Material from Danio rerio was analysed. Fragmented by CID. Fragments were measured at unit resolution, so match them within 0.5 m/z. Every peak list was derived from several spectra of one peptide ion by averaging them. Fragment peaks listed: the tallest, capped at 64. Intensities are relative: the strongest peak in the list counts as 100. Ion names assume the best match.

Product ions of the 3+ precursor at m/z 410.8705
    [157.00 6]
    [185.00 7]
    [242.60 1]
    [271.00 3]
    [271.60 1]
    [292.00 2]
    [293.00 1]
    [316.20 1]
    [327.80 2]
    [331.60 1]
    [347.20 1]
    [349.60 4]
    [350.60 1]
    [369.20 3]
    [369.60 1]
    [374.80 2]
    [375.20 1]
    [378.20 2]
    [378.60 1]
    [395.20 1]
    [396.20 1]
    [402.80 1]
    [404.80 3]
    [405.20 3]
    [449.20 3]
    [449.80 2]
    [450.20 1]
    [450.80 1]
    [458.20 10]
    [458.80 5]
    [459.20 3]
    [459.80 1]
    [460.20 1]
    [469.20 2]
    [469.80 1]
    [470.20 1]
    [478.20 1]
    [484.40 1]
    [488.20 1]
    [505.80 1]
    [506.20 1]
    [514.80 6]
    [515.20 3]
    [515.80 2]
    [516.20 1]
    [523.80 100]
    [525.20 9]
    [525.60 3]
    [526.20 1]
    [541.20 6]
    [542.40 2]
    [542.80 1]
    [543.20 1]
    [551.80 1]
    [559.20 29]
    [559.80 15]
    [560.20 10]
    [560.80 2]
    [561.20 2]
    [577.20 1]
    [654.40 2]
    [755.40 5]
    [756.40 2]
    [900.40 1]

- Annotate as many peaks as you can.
  * 523.80 = y9++
* 559.20 = y10++ or b5-H2O
* 458.20 = y8++ or b4-H2O
* 185.00 = b2
* 541.20 = y5
* 514.80 = y9-H2O++
* 157.00 = a2
* 755.40 = y7
* 349.60 = y9+++
* 369.20 = y7-H2O++
* 271.00 = y5++
* 449.20 = y8-H2O++
* 756.40 = y7 isotope
* 469.20 = b9-H2O++

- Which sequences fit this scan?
  LAMC[Carbamidomethyl]TIGHAEK
P(correct): 99%

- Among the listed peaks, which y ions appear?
  y5, y7 and y9.

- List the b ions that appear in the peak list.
  b2.

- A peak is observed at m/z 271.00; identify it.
  The peak at m/z 271.00 is assigned to y5++, which represents the last 5 residues (GHAEK), charge 2+.